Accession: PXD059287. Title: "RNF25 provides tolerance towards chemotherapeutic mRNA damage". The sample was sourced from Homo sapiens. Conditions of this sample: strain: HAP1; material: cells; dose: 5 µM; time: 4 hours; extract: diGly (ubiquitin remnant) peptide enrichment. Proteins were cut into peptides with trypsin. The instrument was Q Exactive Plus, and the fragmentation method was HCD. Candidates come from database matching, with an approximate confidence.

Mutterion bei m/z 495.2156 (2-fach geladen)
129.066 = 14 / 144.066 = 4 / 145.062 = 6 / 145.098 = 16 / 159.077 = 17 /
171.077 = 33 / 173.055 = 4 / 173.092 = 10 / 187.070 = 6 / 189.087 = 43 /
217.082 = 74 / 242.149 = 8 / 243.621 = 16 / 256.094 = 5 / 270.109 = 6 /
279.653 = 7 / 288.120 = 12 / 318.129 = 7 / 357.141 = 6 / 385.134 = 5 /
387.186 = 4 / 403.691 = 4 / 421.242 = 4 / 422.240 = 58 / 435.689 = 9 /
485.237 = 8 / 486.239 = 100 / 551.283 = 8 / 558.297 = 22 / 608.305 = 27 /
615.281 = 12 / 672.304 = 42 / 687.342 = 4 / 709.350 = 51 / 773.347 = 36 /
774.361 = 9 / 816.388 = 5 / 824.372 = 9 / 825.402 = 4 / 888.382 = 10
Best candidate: TDTGEPM[Oxidation]GR[Label:13C(6)15N(4)]
Est. probability: 99%
Modifications: oxidation on M7 and a heavy SILAC label on R9
Elemental formula: C31[13C]6H62N8[15N]4O17S
Calculated mass: 988.4159 Da
Precursor error: +0.7 ppm
Intensity explained: 75%
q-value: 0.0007
Taxon: Homo sapiens
Measured neutral mass: 988.417 Da
Residues whose order the peaks leave open: P6-M7, G8-R9
Peak labels:
486.239 → y(4)
217.082 → b(2)
422.240 → y(4)-64
709.350 → y(7)-64
189.087 → a(2)
672.304 → y(6)
773.347 → y(7)
608.305 → y(6)-64
159.077 → internal-TG
243.621 → y(4)(2+)
288.120 → internal-TGE
615.281 → y(5)
888.382 → y(8)
435.689 → y(8)-18(2+)
242.149 → y(2)
551.283 → y(5)-64
318.129 → b(3)
187.070 → internal-GE
270.109 → internal-TGE-18
357.141 → b(4)-18